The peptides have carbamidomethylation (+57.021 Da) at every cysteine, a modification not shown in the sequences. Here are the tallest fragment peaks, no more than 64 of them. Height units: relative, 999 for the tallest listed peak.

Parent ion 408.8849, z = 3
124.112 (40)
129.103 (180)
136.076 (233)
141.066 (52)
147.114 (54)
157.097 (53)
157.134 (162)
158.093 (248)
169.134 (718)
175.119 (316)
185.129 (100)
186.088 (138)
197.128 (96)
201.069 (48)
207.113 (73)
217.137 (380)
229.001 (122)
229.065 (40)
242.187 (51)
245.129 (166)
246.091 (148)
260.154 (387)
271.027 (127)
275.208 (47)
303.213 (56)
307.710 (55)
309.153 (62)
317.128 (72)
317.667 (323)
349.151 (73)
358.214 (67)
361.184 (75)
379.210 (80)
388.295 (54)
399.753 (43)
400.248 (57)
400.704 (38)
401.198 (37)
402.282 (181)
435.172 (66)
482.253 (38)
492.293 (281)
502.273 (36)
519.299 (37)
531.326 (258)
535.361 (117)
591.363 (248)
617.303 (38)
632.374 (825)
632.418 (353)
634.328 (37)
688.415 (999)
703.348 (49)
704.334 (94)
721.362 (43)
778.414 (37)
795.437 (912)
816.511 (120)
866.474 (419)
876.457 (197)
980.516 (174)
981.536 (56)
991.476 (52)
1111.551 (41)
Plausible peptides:
* LMNAYTEVKR: 0.99
PTMs: none
Molecular formula: C53H89N15O16S
Intensity explained: 41%
Cleavages seen: 9 of 9
Neutral mass: 1223.633 Da
Order taken from the database: none
Fragment assignments: 795.437 = y6; 632.374 = y5; 866.474 = y7; 217.137 = a2; 175.119 = y1; 531.326 = y4; 158.093 = y1-17; 136.076 = imm(Y); 402.282 = y3; 980.516 = y8; 245.129 = b2; 349.151 = internal NAY; 317.128 = internal MNA; 303.213 = y2; 1111.551 = y9; 482.253 = y8-17^2; 778.414 = y6-17

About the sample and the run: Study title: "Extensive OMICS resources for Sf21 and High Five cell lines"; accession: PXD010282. The study covers Spodoptera frugiperda and Trichoplusia ni. Conditions of this sample: strain: High Five; material: cells; extract: tryptic peptides, high pH reversed-phase prefractionated; method: MaxQuant Andromeda peak list, HCD FTMS. Cleavage enzyme: trypsin. The software merged each recognised isotope cluster into one peak at charge 1.